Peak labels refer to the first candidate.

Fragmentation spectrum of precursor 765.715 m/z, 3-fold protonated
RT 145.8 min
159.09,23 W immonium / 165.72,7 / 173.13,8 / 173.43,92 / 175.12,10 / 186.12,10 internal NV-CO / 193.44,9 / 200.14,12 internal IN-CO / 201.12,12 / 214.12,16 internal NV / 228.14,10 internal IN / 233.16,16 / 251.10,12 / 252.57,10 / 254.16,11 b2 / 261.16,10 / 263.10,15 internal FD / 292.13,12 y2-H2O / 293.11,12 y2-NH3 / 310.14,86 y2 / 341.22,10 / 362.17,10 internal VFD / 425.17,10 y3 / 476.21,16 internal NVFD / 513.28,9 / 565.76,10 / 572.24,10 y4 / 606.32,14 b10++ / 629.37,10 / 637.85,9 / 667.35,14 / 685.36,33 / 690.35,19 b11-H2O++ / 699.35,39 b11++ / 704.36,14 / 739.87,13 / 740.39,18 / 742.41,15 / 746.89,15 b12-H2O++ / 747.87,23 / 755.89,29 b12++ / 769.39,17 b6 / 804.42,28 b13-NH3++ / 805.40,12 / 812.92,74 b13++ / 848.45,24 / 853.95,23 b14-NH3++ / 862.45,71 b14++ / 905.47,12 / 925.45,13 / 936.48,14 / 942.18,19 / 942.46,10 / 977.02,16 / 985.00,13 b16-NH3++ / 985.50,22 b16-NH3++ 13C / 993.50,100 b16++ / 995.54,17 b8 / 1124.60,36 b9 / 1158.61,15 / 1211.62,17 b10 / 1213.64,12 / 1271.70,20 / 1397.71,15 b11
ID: RPEEKELLESWINVFDYQ [very high, 99%]
PTMs: none | Molecular formula: C105H155N25O33 | Monoisotopic mass: 2294.1219 Da | Bond coverage: 11 of 17 | Taxon: Enterocloster hominis | Order not shown by the fragments: R1-P2, E3-E6, Y17-Q18

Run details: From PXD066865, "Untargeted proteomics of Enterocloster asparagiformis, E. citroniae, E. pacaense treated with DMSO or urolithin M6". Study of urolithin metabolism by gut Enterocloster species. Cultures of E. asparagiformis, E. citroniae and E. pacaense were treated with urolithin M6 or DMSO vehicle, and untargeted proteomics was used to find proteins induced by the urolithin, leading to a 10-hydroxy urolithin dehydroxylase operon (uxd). Conditions of this sample: material: cell lysate; treatment: vehicle (DMSO); time: 4 h. Protease for the digest: trypsin. Instrument = Orbitrap Fusion.